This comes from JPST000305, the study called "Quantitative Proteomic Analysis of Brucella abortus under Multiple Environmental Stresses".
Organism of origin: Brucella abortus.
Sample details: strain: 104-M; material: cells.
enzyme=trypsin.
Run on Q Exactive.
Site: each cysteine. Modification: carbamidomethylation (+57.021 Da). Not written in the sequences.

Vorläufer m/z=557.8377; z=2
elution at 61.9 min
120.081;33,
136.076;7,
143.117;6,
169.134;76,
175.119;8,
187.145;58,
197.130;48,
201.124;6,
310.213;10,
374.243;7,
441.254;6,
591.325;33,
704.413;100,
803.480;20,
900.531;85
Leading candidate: TIPVLMLTAR
Reliability: 0.99
Other contenders: -
Molecular formula: C50H91N13O13S; Theoretical neutral mass: 1113.6580 Da; Cleavages seen: 5 of 9; Source protein: Flagellar transcriptional regulator FtcR (BruAb1_0623, F8WJP9); Location: 72-81; Species: Brucella abortus; Observed mass: 1113.661 Da
Ion assignments: 175.12 y_1, 591.33 y_5, 704.41 y_6, 803.48 y_7, 900.53 y_8, 197.13 b_2-H2O, 187.15 a_2, 310.21 internal-IPV, 441.25 internal-PVLM